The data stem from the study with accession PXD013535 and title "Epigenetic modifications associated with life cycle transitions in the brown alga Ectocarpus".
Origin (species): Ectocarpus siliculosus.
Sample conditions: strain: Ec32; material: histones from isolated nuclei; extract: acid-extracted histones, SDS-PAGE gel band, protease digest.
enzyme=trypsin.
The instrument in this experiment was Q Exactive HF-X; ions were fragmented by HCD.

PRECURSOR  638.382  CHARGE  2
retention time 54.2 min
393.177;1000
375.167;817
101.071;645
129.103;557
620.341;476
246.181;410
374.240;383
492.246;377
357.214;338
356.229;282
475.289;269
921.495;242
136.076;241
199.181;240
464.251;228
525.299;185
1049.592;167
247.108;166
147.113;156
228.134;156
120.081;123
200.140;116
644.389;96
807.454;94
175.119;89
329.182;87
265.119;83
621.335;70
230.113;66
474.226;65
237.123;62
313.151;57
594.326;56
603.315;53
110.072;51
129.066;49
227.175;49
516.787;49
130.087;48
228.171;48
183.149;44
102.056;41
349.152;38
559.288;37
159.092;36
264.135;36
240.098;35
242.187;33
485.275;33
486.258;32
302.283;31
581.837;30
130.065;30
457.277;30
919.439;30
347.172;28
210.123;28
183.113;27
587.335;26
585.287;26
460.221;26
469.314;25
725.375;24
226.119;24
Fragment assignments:
136.076	immonium Y
159.092	immonium W
175.119	y1
199.181	a2
227.175	b2
469.314	b4
516.787	y8-NH3++
525.299	y8++
581.837	y9++
644.389	y5
807.454	y6
921.495	y7
1049.592	y8
Likeliest peptide: IIKNYGIWLR 0.99
Modified residues: none | Molecular formula: C62H98N16O13 | Theoretical neutral mass: 1274.7499 Da | Cleavages seen: 6 of 9 | Source protein: Ribosomal protein L18 (Esi_0321_0011, D8LL36) | Position in protein: 132-141 | Organism: Ectocarpus siliculosus | Stretches of unproven order: G6-L9